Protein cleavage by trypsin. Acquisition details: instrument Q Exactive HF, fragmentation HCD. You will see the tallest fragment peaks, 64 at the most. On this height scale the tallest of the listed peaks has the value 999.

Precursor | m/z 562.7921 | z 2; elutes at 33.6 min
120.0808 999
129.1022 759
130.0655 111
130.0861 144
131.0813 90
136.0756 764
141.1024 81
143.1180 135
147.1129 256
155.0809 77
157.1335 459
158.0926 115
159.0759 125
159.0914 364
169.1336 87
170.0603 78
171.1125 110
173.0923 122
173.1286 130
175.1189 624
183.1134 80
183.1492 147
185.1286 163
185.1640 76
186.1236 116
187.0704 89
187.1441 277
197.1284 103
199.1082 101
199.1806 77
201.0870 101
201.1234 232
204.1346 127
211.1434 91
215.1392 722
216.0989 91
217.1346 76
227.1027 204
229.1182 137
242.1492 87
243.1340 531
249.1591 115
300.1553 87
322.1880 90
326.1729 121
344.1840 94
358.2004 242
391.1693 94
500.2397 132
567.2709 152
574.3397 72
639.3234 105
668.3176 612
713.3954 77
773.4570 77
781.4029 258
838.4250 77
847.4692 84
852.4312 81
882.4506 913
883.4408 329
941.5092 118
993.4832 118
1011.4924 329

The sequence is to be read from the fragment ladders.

Converting the precursor at m/z 562.7921 (2+) to neutral mass gives 1123.570 Da.

y ions read from the C-terminal end; the starting point is water plus a proton (19.018):
y1 175.1189: +156.1011 = R
y2 322.1880: +147.0691 = F
y4 567.2709: +245.0829 = a gap that fits M + N (order open)
y5 668.3176: +101.0467 = T
y6 781.4029: +113.0853 = L/I
y7 882.4506: +101.0477 = T
y8 1011.4924: +129.0418 = E
From the final y ion to the whole peptide (MH+): 113.08 = L/I

From a start of one proton (1.007), the b ions read from the N-terminal end:
b2 243.1340: +242.1267 = a gap that fits E + L/I, or K + N (order open)
b3 344.1840: +101.0500 = T

Together the steps give LETLT[245.0829]FR, with each open stretch written as its mass. L = Leu or Ile.

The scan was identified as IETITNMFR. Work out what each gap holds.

245.0829: NM, 245.083 by calculation
Its calculated mass is 1123.570 Da, and the precursor gives 1123.570.

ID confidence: high
Matched peaks: 120.0808 -> immonium F, 158.0926 -> y(1)-NH3, 175.1189 -> y(1), 215.1392 -> a(2), 216.0989 -> int TN, 243.1340 -> b(2), 322.1880 -> y(2), 326.1729 -> b(3)-H2O, 344.1840 -> b(3), 567.2709 -> y(4), 668.3176 -> y(5), 781.4029 -> y(6), 882.4506 -> y(7), 993.4832 -> y(8)-H2O, 1011.4924 -> y(8)